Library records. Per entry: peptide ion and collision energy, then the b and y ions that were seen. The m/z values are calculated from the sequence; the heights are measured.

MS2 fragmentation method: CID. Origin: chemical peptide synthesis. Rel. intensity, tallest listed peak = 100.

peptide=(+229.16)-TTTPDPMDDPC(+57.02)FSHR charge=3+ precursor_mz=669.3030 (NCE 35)
1. 312.178, 1 (y2)
2. 399.210, 5 (y3)
3. 402.185, 27 (y6²⁺)
4. 459.698, 18 (y7²⁺)
5. 517.211, 3 (y8²⁺)
6. 533.313, 14 (b3)
7. 546.278, 7 (y4)
8. 582.732, 2 (y9²⁺)
9. 630.366, 2 (b4)
10. 631.258, 100 (y10²⁺)
11. 706.309, 6 (y5)
12. 737.298, 3 (y12²⁺)
13. 745.393, 77 (b5)
14. 803.362, 24 (y6)
15. 842.446, 1 (b6)
16. 916.395, 4 (b14²⁺)
17. 918.389, 7 (y7)
18. 973.486, 2 (b7)
19. 1033.416, 9 (y8)
20. 1088.513, 5 (b8)
21. 1164.456, 1 (y9)
22. 1203.540, 14 (b9)

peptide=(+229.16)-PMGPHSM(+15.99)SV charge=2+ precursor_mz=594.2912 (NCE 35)
1. 205.118, 2 (y2)
2. 288.626, 1 (y5²⁺)
3. 352.154, 10 (y3)
4. 365.663, 1 (y7²⁺)
5. 375.202, 22 (b5²⁺)
6. 418.718, 51 (b6²⁺)
7. 431.183, 2 (y8²⁺)
8. 439.186, 28 (y4)
9. 458.263, 16 (b2)
10. 492.236, 100 (b7²⁺)
11. 515.285, 19 (b3)
12. 535.752, 79 (b8²⁺)
13. 576.245, 87 (y5)
14. 612.338, 8 (b4)
15. 673.297, 8 (y6)
16. 730.319, 13 (y7)
17. 749.397, 68 (b5)
18. 836.429, 25 (b6)

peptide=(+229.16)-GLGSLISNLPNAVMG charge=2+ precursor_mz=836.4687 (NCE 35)
1. 400.276, 3 (b2)
2. 588.281, 47 (y6)
3. 657.413, 11 (b5)
4. 701.365, 31 (y7)
5. 770.497, 69 (b6)
6. 815.408, 6 (y8)
7. 857.529, 6 (b7)
8. 902.440, 28 (y9)
9. 971.572, 25 (b8)
10. 1015.524, 6 (y10)
11. 1084.656, 100 (b9)
12. 1215.640, 6 (y12)
13. 1366.789, 8 (b12)
14. 1465.858, 3 (b13)

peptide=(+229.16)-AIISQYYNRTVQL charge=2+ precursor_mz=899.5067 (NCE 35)
1. 301.207, 20 (b1)
2. 359.229, 3 (y3)
3. 414.291, 29 (b2)
4. 460.277, 2 (y4)
5. 527.375, 23 (b3)
6. 528.777, 17 (y8²⁺)
7. 592.807, 2 (y9²⁺)
8. 614.407, 60 (b4)
9. 616.378, 4 (y5)
10. 636.323, 2 (y10²⁺)
11. 669.872, 9 (b9²⁺)
12. 692.865, 1 (y11²⁺)
13. 720.396, 19 (b10²⁺)
14. 730.421, 5 (y6)
15. 742.466, 14 (b5)
16. 749.407, 3 (y12²⁺)
17. 769.930, 63 (b11²⁺)
18. 833.959, 100 (b12²⁺)
19. 893.484, 2 (y7)
20. 905.529, 7 (b6)
21. 1056.547, 14 (y8)
22. 1068.593, 6 (b7)
23. 1182.636, 4 (b8)
24. 1184.606, 9 (y9)
25. 1271.638, 29 (y10)
26. 1338.737, 1 (b9)
27. 1384.722, 18 (y11)
28. 1439.784, 2 (b10)
29. 1497.806, 8 (y12)
30. 1538.853, 6 (b11)

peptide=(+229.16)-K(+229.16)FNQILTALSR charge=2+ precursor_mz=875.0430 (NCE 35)
1. 375.235, 18 (y3)
2. 446.272, 18 (y4)
3. 545.345, 73 (b5²⁺)
4. 547.320, 27 (y5)
5. 581.833, 9 (y10²⁺)
6. 587.428, 82 (b1)
7. 601.887, 82 (b6²⁺)
8. 652.411, 100 (b7²⁺)
9. 660.404, 36 (y6)
10. 687.929, 82 (b8²⁺)
11. 734.497, 18 (b2)
12. 744.471, 100 (b9²⁺)
13. 773.488, 36 (y7)
14. 787.987, 55 (b10²⁺)
15. 848.539, 45 (b3)
16. 901.547, 18 (y8)
17. 976.598, 45 (b4)
18. 1015.589, 45 (y9)
19. 1089.682, 55 (b5)
20. 1162.658, 91 (y10)
21. 1202.766, 36 (b6)
22. 1303.814, 18 (b7)
23. 1374.851, 27 (b8)
24. 1487.935, 18 (b9)
25. 1574.967, 55 (b10)

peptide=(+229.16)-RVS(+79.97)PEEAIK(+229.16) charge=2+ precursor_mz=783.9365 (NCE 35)
1. 345.223, 2 (y4²⁺)
2. 376.276, 17 (y1)
3. 386.271, 13 (b1)
4. 458.271, 1 (y6²⁺)
5. 485.340, 9 (b2)
6. 489.360, 6 (y2)
7. 504.242, 1 (b6²⁺)
8. 539.760, 1 (b7²⁺)
9. 560.397, 21 (y3)
10. 596.302, 8 (b8²⁺)
11. 652.338, 2 (b3)
12. 689.440, 47 (y4)
13. 818.482, 1 (y5)
14. 878.433, 10 (b5)
15. 915.535, 100 (y6)
16. 1007.476, 15 (b6)
17. 1078.513, 4 (b7)
18. 1082.533, 7 (y7)
19. 1181.602, 5 (y8)
20. 1191.597, 9 (b8)

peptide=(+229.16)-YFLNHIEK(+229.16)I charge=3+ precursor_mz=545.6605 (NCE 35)
1. 366.247, 3 (y4²⁺)
2. 393.234, 1 (b1)
3. 434.776, 10 (y5²⁺)
4. 452.748, 74 (b5²⁺)
5. 489.360, 25 (y2)
6. 491.798, 4 (y6²⁺)
7. 509.290, 42 (b6²⁺)
8. 573.811, 22 (b7²⁺)
9. 618.402, 100 (y3)
10. 621.874, 1 (y8²⁺)
11. 653.386, 5 (b3)
12. 731.486, 35 (y4)
13. 767.429, 46 (b4)
14. 868.545, 1 (y5)
15. 904.488, 9 (b5)

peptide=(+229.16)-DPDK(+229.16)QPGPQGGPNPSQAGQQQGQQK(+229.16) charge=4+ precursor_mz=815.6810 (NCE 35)
1. 316.700, 2 (y3²⁺)
2. 345.197, 12 (b1)
3. 376.276, 58 (y1)
4. 409.240, 11 (y5²⁺)
5. 442.250, 2 (b2)
6. 457.771, 8 (b4²⁺)
7. 473.269, 26 (y6²⁺)
8. 504.334, 51 (y2)
9. 521.800, 96 (b5²⁺)
10. 537.299, 9 (y7²⁺)
11. 557.277, 19 (b3)
12. 565.809, 31 (y8²⁺)
13. 570.327, 6 (b6²⁺)
14. 598.837, 13 (b7²⁺)
15. 601.328, 29 (y9²⁺)
16. 632.393, 22 (y3)
17. 647.364, 1 (b8²⁺)
18. 665.357, 18 (y10²⁺)
19. 689.414, 81 (y4)
20. 708.873, 8 (y11²⁺)
21. 711.393, 65 (b9²⁺)
22. 739.904, 29 (b10²⁺)
23. 757.400, 33 (y12²⁺)
24. 768.415, 61 (b11²⁺)
25. 862.948, 5 (y14²⁺)
26. 873.962, 100 (b13²⁺)
27. 901.816, 5 (y22³⁺)
28. 914.535, 7 (b4)
29. 919.969, 29 (y16²⁺)
30. 922.489, 4 (b14²⁺)
31. 945.531, 20 (y6)
32. 966.005, 47 (b15²⁺)
33. 972.509, 6 (y24³⁺)
34. 983.998, 5 (y17²⁺)
35. 1030.034, 72 (b16²⁺)
36. 1042.593, 1 (b5)
37. 1061.035, 1 (y19²⁺)
38. 1065.553, 75 (b17²⁺)
39. 1073.590, 7 (y7)
40. 1094.063, 27 (b18²⁺)
41. 1109.562, 8 (y20²⁺)
42. 1130.612, 14 (y8)
43. 1139.646, 2 (b6)
44. 1158.093, 61 (b19²⁺)
45. 1196.668, 2 (b7)
46. 1201.649, 7 (y9)
47. 1222.122, 16 (b20²⁺)
48. 1286.151, 9 (b21²⁺)
49. 1314.662, 6 (b22²⁺)
50. 1378.691, 1 (b23²⁺)
51. 1478.800, 1 (b10)

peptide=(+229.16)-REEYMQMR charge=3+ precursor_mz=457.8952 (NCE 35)
1. 175.119, 42 (y1)
2. 193.639, 7 (b1²⁺)
3. 217.613, 3 (y3²⁺)
4. 258.161, 13 (b2²⁺)
5. 283.133, 5 (y4²⁺)
6. 306.159, 11 (y2)
7. 322.682, 46 (b3²⁺)
8. 364.665, 7 (y5²⁺)
9. 386.271, 36 (b1)
10. 404.214, 30 (b4²⁺)
11. 429.186, 33 (y6²⁺)
12. 434.218, 47 (y3)
13. 469.734, 13 (b5²⁺)
14. 515.314, 88 (b2)
15. 533.763, 100 (b6²⁺)
16. 565.258, 42 (y4)
17. 599.283, 62 (b7²⁺)
18. 644.357, 12 (b3)
19. 728.322, 28 (y5)
20. 857.364, 7 (y6)
21. 986.407, 1 (y7)
22. 1066.519, 3 (b6)

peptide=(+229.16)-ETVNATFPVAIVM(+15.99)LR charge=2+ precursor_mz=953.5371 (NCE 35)
1. 359.213, 33 (b1)
2. 460.260, 33 (b2)
3. 559.329, 67 (b3)
4. 673.372, 67 (b4)
5. 744.409, 67 (b5)
6. 845.457, 67 (b6)
7. 914.549, 100 (y8)
8. 992.525, 100 (b7)
9. 1061.618, 33 (y9)
10. 1162.665, 33 (y10)
11. 1259.683, 33 (b10)
12. 1347.745, 67 (y12)
13. 1547.861, 33 (y14)

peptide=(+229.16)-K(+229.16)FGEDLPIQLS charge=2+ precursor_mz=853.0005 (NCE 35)
1. 460.277, 1 (y4)
2. 518.297, 19 (b5²⁺)
3. 557.329, 6 (y5)
4. 574.839, 18 (b6²⁺)
5. 587.428, 3 (b1)
6. 623.366, 10 (b7²⁺)
7. 670.413, 9 (y6)
8. 679.908, 29 (b8²⁺)
9. 734.497, 2 (b2)
10. 743.937, 100 (b9²⁺)
11. 791.518, 3 (b3)
12. 800.479, 70 (b10²⁺)
13. 920.561, 4 (b4)
14. 1035.588, 28 (b5)
15. 1148.672, 31 (b6)
16. 1358.808, 5 (b8)